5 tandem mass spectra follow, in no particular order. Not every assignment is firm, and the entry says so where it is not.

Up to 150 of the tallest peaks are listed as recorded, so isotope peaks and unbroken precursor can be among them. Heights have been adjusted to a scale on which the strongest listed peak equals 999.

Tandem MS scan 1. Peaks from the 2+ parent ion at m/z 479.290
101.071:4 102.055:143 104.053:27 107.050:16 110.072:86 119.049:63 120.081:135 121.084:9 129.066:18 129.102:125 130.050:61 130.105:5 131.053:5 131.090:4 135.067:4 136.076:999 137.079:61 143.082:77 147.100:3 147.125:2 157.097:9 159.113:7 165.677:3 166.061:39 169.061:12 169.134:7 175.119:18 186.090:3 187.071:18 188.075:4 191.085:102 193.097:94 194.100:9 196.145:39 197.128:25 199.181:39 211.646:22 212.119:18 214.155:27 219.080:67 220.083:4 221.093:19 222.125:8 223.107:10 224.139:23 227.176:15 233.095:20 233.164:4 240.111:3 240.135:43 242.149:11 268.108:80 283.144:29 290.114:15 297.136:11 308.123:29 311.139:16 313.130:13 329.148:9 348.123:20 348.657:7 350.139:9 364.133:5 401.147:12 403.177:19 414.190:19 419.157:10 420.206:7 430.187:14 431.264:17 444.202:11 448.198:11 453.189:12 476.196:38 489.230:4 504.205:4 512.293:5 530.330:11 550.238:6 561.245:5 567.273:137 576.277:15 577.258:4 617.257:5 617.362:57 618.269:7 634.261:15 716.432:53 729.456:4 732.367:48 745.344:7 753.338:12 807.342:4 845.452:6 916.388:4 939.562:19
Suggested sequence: QLVSVIE(me)R, 40%
Fragment ions: [(617.36, "y5"), (716.43, "y6"), (214.16, "a2"), (224.14, "b2-H2O"), (175.12, "y1"), (431.26, "y3"), (242.15, "b2"), (530.33, "y4"), (101.07, "a1")]

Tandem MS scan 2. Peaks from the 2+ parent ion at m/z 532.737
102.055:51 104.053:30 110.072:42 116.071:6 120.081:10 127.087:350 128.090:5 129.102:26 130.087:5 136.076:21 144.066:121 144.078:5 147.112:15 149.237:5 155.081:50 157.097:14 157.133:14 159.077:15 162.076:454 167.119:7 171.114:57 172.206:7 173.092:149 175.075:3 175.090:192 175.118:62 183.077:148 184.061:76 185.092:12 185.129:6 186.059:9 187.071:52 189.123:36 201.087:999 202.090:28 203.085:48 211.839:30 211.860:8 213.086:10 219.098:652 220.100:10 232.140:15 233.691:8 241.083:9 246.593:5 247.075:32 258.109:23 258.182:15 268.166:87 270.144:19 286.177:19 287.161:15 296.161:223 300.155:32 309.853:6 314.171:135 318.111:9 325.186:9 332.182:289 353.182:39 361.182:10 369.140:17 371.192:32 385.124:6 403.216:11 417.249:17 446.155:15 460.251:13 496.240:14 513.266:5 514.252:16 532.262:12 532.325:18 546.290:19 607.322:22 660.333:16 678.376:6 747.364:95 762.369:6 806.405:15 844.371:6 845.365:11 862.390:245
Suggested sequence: none found

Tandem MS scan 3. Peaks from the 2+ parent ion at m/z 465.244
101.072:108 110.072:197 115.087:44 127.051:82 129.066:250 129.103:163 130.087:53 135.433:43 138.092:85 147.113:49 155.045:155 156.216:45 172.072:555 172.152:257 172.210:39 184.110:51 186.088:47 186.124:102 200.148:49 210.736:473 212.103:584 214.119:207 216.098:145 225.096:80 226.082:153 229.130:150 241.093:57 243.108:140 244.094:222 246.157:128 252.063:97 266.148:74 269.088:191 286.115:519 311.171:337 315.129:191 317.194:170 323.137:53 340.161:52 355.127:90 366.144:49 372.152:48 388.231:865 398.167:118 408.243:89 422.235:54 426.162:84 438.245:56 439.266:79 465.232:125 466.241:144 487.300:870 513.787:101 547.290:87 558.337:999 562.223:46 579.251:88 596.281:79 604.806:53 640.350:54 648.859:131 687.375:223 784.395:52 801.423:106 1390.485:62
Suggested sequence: GANQ(deam)AVAAAR, 98%
Species: Bacillus subtilis
Fragment ions: [(558.34, "y6"), (487.30, "y5"), (388.23, "y4"), (129.07, "b2"), (687.38, "y7"), (244.09, "int(NQ(deam))"), (214.12, "int(AAA)"), (315.13, "int(ANQ(deam))"), (317.19, "y3"), (226.08, "b3-NH3"), (229.13, "y2-NH3"), (216.10, "int(NQ(deam)-CO)"), (243.11, "b3"), (246.16, "y2"), (101.07, "a2"), (801.42, "y8"), (355.13, "b4-NH3"), (426.16, "b5-NH3"), (225.10, "b3-H2O"), (784.40, "y8-NH3"), (372.15, "b4"), (186.09, "int(AN)")]

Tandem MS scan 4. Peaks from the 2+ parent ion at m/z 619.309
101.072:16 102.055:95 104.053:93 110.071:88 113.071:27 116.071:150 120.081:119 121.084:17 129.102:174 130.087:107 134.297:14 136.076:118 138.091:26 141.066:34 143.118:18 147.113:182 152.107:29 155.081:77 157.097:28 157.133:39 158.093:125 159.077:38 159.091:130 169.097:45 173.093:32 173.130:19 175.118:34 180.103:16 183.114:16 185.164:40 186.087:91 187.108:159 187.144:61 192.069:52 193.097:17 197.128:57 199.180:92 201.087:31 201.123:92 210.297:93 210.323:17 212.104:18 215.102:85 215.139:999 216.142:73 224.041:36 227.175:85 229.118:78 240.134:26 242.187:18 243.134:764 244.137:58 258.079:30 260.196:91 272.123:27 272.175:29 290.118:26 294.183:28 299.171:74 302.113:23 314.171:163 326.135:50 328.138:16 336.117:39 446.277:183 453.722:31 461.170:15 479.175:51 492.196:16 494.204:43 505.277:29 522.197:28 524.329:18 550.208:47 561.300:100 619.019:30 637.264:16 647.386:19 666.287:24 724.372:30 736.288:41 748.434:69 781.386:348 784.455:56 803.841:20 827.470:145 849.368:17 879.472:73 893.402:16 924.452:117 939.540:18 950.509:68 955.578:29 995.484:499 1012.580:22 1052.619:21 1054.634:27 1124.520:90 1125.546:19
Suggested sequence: LEAE(me)GYDWIK, 90%
Species: Bacillus subtilis
Fragment ions: [(215.14, "a2"), (243.13, "b2"), (995.48, "y8"), (781.39, "y6"), (446.28, "y3"), (147.11, "y1"), (129.10, "y1-H2O"), (314.17, "b3"), (187.11, "int(AE(me)-CO)"), (159.09, "W immonium"), (136.08, "Y immonium"), (924.45, "y7"), (130.09, "y1-NH3"), (561.30, "y4"), (102.06, "E immonium"), (260.20, "y2"), (1124.52, "y9"), (215.10, "int(AE(me))"), (216.14, "a2 13C"), (244.14, "b2 13C"), (479.18, "int(E(me)GYD)"), (336.12, "int(GYD)"), (173.09, "int(EA-CO)"), (453.72, "y7-H2O 2+"), (201.09, "int(EA)"), (724.37, "y5"), (522.20, "int(GYDW)"), (272.12, "int(AE(me)G)"), (302.11, "int(DW)"), (242.19, "y2-H2O")]

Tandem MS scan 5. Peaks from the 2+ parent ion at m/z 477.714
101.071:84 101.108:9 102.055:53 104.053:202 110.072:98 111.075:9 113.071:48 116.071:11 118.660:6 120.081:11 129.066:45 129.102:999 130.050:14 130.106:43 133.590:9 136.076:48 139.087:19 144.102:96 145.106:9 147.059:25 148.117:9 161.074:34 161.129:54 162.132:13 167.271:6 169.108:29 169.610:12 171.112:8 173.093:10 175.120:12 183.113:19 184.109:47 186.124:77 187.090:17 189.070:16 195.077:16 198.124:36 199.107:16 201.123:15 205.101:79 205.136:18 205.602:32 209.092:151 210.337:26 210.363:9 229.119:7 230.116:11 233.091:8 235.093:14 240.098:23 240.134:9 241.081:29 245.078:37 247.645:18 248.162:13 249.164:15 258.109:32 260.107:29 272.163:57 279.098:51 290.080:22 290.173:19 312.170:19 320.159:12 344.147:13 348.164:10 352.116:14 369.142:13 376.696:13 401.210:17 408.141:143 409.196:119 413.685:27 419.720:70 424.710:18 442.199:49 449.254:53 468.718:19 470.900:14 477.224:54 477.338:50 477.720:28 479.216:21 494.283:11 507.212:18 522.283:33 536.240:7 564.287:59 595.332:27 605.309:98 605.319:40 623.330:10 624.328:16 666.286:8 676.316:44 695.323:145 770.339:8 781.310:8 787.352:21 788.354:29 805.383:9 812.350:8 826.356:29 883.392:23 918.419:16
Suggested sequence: AGMMDC[+71.0371]KK, 70%
Fragment ions: [(129.10, "y1-H2O"), (104.05, "M immonium"), (695.32, "y5"), (101.07, "a2"), (564.29, "y4"), (449.25, "y3"), (442.20, "y7 2+"), (129.07, "b2"), (130.11, "y1-H2O 13C"), (826.36, "y6"), (260.11, "b3"), (413.69, "y6 2+"), (883.39, "y7"), (468.72, "precursor-H2O 2+"), (348.16, "y5 2+"), (101.11, "K immonium")]

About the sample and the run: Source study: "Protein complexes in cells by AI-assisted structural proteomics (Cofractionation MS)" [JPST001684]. Organism of origin: Bacillus subtilis subsp. subtilis str. 168. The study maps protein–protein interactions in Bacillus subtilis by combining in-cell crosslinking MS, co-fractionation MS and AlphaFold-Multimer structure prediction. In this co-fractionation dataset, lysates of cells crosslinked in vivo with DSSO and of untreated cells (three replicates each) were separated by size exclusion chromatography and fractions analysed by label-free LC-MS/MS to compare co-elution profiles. The digestion used trypsin. Acquired on Q Exactive.